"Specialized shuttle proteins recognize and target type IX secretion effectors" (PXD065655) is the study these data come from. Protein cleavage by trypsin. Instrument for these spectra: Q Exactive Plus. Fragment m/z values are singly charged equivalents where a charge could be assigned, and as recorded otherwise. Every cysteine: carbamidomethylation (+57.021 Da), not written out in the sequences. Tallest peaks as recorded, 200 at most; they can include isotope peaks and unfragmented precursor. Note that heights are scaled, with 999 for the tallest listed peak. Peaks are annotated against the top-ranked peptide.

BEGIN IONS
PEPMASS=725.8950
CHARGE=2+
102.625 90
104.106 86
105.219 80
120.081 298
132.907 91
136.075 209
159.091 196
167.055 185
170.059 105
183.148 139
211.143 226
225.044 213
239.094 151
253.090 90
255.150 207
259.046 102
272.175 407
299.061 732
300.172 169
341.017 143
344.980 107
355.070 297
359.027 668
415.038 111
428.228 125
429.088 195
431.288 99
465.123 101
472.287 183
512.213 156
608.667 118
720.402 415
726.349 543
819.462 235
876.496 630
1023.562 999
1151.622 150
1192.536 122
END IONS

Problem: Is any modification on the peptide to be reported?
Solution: Modifications to report: none.

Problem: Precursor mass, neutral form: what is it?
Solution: It is 1449.775 Da, since (m/z − 1.00728) × 2 gives that value.

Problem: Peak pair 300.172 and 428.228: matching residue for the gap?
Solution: The step is 128.056; glutamine (Q) has residue mass 128.059 and matches it.

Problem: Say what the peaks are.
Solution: 472.29: y4; 720.40: y6; 819.46: y7; 876.50: y8; 1023.56: y9; 1151.62: y10; 300.17: b2; 428.23: b3; 272.18: a2; 183.15: int(PL-CO); 211.14: int(PL); 120.08: imm(F); 159.09: imm(W)

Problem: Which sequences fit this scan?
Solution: WLQFGVFTPLSR
Probability correct: 99%

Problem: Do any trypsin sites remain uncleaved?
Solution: None.